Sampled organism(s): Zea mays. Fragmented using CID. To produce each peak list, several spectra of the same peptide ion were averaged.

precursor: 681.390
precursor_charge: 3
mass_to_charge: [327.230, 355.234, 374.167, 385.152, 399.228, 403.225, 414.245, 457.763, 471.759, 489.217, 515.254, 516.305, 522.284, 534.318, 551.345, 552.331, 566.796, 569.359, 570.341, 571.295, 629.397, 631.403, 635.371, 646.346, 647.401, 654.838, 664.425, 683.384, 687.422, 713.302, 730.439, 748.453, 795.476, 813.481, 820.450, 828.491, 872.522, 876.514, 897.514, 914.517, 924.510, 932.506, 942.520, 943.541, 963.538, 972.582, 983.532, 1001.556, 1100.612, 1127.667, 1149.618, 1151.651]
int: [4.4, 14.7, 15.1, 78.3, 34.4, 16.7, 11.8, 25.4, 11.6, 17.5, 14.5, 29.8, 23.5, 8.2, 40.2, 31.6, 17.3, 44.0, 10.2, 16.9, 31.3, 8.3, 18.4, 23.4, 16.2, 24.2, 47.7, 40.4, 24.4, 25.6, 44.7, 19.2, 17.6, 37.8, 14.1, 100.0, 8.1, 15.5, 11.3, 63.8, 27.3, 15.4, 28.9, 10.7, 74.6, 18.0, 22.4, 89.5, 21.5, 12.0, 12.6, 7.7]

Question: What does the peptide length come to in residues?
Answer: Peptide length = 18 residues.

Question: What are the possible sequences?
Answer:
1) QLLITLMEVSSPTIIVER | secure

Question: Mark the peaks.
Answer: 403.23 = y3, 516.31 = y4, 629.40 = y5, 730.44 = y6, 414.25 = y7 2+, 914.52 = y8, 457.76 = y8 2+, 1001.56 = y9, 1100.61 = y10, 355.23 = b3, 569.36 = b5, 813.48 = b7, 942.52 = b8, 983.53 = y9-H2O, 551.35 = b5-H2O, 552.33 = b5-NH3, 664.43 = b6-H2O, 795.48 = b7-H2O, 924.51 = b8-H2O, 327.23 = a3, 374.17 = int(LME)

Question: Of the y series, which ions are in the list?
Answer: y3, y4, y5, y6, y7, y8, y9 and y10.